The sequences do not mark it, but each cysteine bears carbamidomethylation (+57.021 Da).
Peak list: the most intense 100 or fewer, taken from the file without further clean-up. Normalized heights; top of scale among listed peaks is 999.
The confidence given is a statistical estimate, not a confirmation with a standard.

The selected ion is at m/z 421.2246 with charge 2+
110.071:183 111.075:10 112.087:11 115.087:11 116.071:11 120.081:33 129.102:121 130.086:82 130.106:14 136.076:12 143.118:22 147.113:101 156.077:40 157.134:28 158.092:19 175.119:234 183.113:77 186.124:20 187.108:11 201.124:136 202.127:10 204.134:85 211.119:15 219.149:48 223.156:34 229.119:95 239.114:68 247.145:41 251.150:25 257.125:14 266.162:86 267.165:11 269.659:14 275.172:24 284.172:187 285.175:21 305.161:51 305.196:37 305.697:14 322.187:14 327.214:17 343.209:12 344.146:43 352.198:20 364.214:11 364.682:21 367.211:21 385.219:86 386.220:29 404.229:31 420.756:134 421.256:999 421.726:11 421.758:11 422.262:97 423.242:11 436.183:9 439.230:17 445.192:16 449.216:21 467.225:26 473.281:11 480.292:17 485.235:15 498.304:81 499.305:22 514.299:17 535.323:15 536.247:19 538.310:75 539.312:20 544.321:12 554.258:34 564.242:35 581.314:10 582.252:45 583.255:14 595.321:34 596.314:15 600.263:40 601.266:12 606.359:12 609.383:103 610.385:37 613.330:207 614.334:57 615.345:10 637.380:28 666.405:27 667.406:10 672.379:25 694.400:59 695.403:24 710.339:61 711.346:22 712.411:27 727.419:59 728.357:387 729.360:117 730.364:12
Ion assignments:
147.113: y1 +K
284.172: y2 +H
385.219: y3 +T
498.304: y4 +L
613.330: y5 +D
728.357: y6 +D
364.682: y6²⁺
229.119: b2 +LD
344.146: b3 +D
129.102: y1-H2O
130.086: y1-NH3
266.162: y2-H2O
367.211: y3-H2O
480.292: y4-H2O
595.321: y5-H2O
201.124: a2
211.119: internal-TH-CO
239.114: internal-TH
352.198: internal-LTH
445.192: internal-DDLT
467.225: internal-DLTH
110.071: imm. H
111.075: imm. H isotope
130.106: y1-H2O isotope
202.127: a2 isotope
267.165: y2-H2O isotope
285.175: y2 isotope
386.220: y3 isotope
499.305: y4 isotope
614.334: y5 isotope
729.360: y6 isotope
730.364: y6 2nd isotope
Interpretation: LDDLTHK (high)
Modified residues: none; Molecular formula: C36H60N10O13; Calculated monoisotopic mass: 840.4341 Da; Error: +0.6 ppm; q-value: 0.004; Protein match: Polyribonucleotide nucleotidyltransferase (pnp, A0A857DHG3); Position in protein: 302-308; Species: Dehalobacter restrictus; Order taken from the database: none

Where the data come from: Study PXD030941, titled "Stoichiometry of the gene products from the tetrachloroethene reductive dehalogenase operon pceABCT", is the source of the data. The material is from Dehalobacter restrictus. The enzyme used for digestion was trypsin. Setup: Orbitrap Exploris 480, HCD.